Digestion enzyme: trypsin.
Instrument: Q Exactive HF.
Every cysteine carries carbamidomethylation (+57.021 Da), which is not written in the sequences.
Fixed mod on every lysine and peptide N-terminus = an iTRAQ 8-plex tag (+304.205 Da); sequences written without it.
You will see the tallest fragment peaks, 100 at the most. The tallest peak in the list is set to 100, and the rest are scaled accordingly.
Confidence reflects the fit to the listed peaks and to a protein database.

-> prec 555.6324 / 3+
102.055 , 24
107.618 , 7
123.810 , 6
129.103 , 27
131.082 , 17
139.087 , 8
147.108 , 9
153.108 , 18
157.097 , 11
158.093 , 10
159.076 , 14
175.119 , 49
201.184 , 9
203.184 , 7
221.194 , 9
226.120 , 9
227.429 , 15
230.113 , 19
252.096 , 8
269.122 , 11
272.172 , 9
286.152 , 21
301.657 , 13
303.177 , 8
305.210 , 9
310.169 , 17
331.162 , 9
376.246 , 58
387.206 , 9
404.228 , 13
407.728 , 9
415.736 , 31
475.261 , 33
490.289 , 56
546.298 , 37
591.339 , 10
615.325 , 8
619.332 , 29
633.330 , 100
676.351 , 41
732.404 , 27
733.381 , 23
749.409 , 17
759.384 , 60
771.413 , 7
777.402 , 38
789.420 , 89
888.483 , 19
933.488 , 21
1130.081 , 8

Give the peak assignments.
* 175.119 = y1
* 303.177 = y2
* 404.228 = y3
* 475.261 = y4
* 546.298 = y5
* 633.330 = y6
* 732.404 = y7
* 789.420 = y8
* 888.483 = y9
* 376.246 = b1
* 490.289 = b2
* 619.332 = b3
* 676.351 = b4
* 777.402 = b5
* 933.488 = b7
* 158.093 = y1-NH3
* 286.152 = y2-NH3
* 387.206 = y3-NH3
* 615.325 = y6-H2O
* 771.413 = y8-H2O
* 759.384 = b5-H2O
* 591.339 = a3
* 749.409 = a5
* 129.103 = int. VG-CO
* 131.082 = int. GT-CO
* 157.097 = int. VG
* 159.076 = int. GT
* 230.113 = int. TQ
* 331.162 = int. SAAT
* 102.055 = imm. E
* 305.210 = cleaved tag

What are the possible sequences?
* ANEGTVGVSAATQR, probability 99%

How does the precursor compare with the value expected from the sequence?
A theoretical m/z of 555.6338 puts the error at -2.5 ppm.